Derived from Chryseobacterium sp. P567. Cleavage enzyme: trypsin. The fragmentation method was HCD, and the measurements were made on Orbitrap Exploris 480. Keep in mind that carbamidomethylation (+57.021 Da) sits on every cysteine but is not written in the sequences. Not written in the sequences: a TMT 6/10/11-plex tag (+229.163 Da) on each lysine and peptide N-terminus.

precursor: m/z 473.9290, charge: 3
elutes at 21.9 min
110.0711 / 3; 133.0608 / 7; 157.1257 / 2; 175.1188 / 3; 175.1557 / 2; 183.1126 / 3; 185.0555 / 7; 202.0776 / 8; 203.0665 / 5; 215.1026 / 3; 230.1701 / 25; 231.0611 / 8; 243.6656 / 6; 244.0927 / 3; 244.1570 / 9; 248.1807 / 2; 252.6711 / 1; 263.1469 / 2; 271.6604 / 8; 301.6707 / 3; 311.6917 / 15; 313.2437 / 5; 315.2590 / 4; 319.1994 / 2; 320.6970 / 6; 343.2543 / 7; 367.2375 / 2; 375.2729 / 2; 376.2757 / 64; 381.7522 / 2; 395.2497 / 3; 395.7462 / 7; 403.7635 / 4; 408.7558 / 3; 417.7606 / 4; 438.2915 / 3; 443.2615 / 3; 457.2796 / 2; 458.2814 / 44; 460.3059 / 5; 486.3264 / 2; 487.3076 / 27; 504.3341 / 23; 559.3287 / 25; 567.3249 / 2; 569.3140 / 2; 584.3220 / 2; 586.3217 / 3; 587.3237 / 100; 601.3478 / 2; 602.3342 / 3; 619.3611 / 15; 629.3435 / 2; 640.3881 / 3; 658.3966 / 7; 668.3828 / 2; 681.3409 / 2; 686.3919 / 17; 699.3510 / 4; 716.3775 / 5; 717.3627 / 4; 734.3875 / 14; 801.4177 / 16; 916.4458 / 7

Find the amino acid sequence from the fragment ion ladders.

The precursor ion (m/z 473.9290, charge 3+) has a neutral mass of 1418.765 Da.

Reading from the C-terminal end, the y series starts at water plus a proton (19.018):
y1 376.2757: +357.2579 = K(+229.16)
y2 504.3341: +128.0584 = Q
y3 619.3611: +115.0270 = D
y4 734.3875: +115.0264 = D
How far from the last y ion to MH+? 685.38 = an unresolved gap

In the b series, reading runs from the N-terminus and begins at a proton (1.007):
b1 343.2543: +342.2470 = L/I with the terminal +229.16
b2 458.2814: +115.0271 = D
b3 587.3237: +129.0423 = E
b4 686.3919: +99.0682 = V
b5 801.4177: +115.0258 = D
b6 916.4458: +115.0281 = D
From the final b ion to the full peptide (MH+, water subtracted): 485.32 = a gap that could be K(+229.16) + Q

The peptide IDEVDDQK is the match, with a theoretical mass of 1418.766 Da. Telling L from I takes more than these masses.

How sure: almost certain, 99%
Assignments:
203.0665  int(DD-CO)
215.1026  int(VD)
230.1701  whole tag
231.0611  int(DD)
244.0927  int(DQ)
244.1570  y2-NH3(2+)
252.6711  y2(2+)
301.6707  y3-NH3(2+)
315.2590  a1
343.2543  b1
376.2757  y1
458.2814  b2
486.3264  y2-H2O
487.3076  y2-NH3
504.3341  y2
559.3287  a3
569.3140  b3-H2O
587.3237  b3
601.3478  y3-H2O
602.3342  y3-NH3
619.3611  y3
658.3966  a4
668.3828  b4-H2O
686.3919  b4
716.3775  y4-H2O
717.3627  y4-NH3
734.3875  y4
801.4177  b5
916.4458  b6